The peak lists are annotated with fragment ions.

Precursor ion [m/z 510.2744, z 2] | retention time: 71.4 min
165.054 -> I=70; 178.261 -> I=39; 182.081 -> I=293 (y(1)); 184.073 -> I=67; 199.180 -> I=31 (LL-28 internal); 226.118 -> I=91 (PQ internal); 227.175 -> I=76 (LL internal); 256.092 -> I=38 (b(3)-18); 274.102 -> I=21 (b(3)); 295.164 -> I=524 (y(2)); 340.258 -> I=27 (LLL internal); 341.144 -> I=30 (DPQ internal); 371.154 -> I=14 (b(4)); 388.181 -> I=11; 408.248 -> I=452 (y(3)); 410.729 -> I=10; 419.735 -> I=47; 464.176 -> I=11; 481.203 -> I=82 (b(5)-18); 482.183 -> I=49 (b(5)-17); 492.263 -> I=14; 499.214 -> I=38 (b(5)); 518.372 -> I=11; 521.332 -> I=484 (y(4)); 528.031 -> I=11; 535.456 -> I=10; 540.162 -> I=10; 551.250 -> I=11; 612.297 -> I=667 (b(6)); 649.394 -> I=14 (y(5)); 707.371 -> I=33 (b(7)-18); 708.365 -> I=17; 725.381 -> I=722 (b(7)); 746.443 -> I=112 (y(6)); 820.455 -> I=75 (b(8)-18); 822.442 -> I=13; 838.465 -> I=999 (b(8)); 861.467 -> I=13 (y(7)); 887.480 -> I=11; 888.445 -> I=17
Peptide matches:
1. GTDPQLLLY | 99%
Modifications: none
Formula: C47H74N10O15
Theoretical neutral mass: 1018.5335 Da
Error: +0.7 ppm
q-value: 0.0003
From protein: Chondroitin sulfate proteoglycan 4 (CSPG4, Q6UVK1)
Location: 1612-1620
Precursor neutral mass: 1018.534 Da
Residues the ladder does not order: G1-T2

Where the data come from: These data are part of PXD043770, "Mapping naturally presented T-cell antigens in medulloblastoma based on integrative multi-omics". The origin of the sample is Homo sapiens. Experimental condition: material: brain tumor tissue; clinical group: medulloblastoma; extract: HLA class I immunoprecipitation (W6/32). The analysis was done without digesting the sample with a protease. Acquisition details: instrument Orbitrap Fusion Lumos, fragmentation CID.